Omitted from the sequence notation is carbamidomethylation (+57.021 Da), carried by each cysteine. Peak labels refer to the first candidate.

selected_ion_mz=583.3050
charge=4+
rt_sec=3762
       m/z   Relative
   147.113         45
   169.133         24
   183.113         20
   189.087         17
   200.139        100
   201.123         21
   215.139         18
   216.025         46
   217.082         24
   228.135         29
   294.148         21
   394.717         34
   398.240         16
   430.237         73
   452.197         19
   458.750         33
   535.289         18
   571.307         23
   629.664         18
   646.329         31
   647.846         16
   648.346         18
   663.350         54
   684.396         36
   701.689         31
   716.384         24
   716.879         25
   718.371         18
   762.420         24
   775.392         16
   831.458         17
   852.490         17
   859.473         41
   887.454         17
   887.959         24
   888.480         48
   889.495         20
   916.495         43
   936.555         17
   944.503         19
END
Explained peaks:
y1: 147.11
a2: 200.14
b2: 228.14
y17^3: 629.66
y12^2: 647.85
y12^2 isotope: 648.35
y19^3: 701.69
y13^2: 716.38
y13^2 isotope: 716.88
y16^2: 887.45
y16^2 isotope: 887.96
Candidate peptides:
1) NLSEIENVHGFVSHSHISPVK 0.90
Mods: none; Chemical formula: C103H160N30O32; Calculated mass: 2329.1815 Da; Bond coverage: 6 of 20; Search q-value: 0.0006; Source protein: Disks large homolog 1 (DLG1, A0A3Q1MC76); Protein's organism: Bos taurus; Measured neutral mass: 2329.191 Da; Order not fixed by the main ion series: N1-L2, S3-E4, E6-V8, G10-V20
Probable co-eluting peptide: IAKEEIFGPVQQIM(ox)K (3+), giving y2 294.15, y4 535.29, b5 571.31, y5 663.35, b6 684.40, y6 762.42, b7 831.46, y7 859.47, b8 888.48, y8 916.50

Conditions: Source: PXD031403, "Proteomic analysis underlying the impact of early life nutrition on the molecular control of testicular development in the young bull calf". Organism(s): Bos taurus. The protein sample was treated with trypsin for digestion. Fragmentation was carried out by HCD, with Q Exactive as the instrument.